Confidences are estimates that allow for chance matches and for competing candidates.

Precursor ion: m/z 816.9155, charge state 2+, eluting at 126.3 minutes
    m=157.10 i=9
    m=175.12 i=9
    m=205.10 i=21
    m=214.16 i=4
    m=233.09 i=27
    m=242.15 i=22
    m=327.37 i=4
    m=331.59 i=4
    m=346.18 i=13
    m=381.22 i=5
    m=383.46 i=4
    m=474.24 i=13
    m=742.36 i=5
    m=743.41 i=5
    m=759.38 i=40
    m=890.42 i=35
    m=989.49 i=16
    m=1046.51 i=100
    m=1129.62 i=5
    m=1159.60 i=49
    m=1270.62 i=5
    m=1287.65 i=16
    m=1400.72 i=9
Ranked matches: {"TMLQIGVMPMLNER": "99%"}
Molecular formula: C69H121N19O20S3; Calculated mass: 1631.8197 Da; Error: -2.0 ppm; Neutral mass: 1631.816 Da
Labelled peaks: 1046.51 (y9) | 1159.60 (y10) | 759.38 (y6) | 890.42 (y7) | 233.09 (b2) | 242.15 (internal LQ) | 205.10 (a2) | 989.49 (y8) | 1287.65 (y11) | 474.24 (b4) | 346.18 (b3) | 157.10 (internal GV) | 1400.72 (y12) | 175.12 (y1) | 743.41 (b7) | 742.36 (y6-NH3) | 1270.62 (y11-NH3)

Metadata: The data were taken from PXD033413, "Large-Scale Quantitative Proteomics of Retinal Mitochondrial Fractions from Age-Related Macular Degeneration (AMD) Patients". The analysed material came from Homo sapiens. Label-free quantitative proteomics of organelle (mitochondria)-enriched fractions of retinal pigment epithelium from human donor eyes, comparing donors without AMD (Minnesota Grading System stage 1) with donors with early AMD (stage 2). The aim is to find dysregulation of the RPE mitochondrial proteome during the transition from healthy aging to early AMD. Sample details: material: retinal pigment epithelium, organelle-enriched fraction; clinical group: no AMD (Minnesota Grading System stage 1). The sample was digested using trypsin. The instrument used was Orbitrap Fusion Lumos.